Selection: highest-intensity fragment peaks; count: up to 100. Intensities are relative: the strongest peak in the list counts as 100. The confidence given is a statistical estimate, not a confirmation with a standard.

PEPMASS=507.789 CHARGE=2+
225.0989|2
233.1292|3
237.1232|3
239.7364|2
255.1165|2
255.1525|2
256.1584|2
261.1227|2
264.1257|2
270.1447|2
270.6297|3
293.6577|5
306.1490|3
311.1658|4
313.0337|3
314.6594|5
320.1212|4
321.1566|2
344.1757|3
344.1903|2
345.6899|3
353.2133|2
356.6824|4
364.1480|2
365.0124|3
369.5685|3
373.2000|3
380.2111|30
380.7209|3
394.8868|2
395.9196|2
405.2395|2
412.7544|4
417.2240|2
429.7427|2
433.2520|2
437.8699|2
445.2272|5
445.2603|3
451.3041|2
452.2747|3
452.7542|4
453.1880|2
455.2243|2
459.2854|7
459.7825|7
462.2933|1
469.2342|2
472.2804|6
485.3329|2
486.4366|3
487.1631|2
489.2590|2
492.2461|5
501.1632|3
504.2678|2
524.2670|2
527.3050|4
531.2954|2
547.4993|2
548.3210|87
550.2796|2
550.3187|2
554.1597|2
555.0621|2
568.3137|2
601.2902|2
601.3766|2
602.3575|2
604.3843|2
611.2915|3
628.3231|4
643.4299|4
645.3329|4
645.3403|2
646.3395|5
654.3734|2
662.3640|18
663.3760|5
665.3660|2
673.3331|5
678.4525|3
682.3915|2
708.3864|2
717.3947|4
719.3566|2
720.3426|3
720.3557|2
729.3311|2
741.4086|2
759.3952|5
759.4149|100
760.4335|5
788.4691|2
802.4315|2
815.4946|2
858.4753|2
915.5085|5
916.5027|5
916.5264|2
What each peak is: 548.32 y4, 662.36 y5, 759.41 y6, 380.21 y6 2+, 858.48 y7, 429.74 y7 2+, 915.51 y8, 353.21 b4, 531.30 y4-NH3, 645.33 y5-NH3, 233.13 int PY-CO, 261.12 int PY, 417.22 int PYR, 628.32 int PNPYR
Proposed peptides:
  VGVPNPYRL 99%
PTMs: none
Formula: C47H75N13O12
Theoretical neutral mass: 1013.5658 Da
Share of listed intensity explained: 52%
Cleavages seen: 5 of 8
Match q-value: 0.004
Protein match: Transmembrane protein 131 (Tmem131, O70472)
Residues: 202-210
Order not fixed by the main ion series: P6-L9

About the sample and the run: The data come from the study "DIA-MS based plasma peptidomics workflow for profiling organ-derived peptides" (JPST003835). Origin (species): Mus musculus. Sample details: material: plasma; extract: endogenous peptide extract. No protease step here; the peptides were measured undigested. MS instrument: timsTOF HT.